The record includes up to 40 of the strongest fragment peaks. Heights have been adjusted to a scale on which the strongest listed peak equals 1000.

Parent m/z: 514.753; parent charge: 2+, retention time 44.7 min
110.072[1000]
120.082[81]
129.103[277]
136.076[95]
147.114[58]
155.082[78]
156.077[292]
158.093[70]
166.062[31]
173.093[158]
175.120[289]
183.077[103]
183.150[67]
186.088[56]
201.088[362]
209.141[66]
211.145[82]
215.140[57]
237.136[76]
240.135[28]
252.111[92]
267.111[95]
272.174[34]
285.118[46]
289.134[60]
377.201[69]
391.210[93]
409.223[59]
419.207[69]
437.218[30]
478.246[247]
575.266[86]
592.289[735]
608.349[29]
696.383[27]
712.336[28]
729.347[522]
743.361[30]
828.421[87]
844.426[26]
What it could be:
#1 EAVHNTAMR 0.99
Modified residues: none | Elemental formula: C41H69N15O14S | Intensity explained: 72% | Cleavages seen: 6 of 8 | Protein match: NCK-interacting protein with SH3 domain (NCKIPSD, Q9NZQ3) | Location: 72-80 | Taxon: Homo sapiens | Order not shown by the fragments: E1-A2, A7-M8
Peak labels:
175.120 y1
377.201 y3
478.246 y4
592.289 y5
729.347 y6
828.421 y7
201.088 b2
437.218 b4
158.093 y1-NH3
289.134 y2-NH3
575.266 y5-NH3
183.077 b2-H2O
419.207 b4-H2O
173.093 a2
409.223 a4
209.141 internal VH-CO
237.136 internal VH
252.111 internal HN
110.072 imm(H)

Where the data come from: The sample was sourced from Homo sapiens. Sample details: strain: HEK293T; material: cells; method: Q Exactive, data-dependent MS/MS. MS/MS fragmentation: HCD.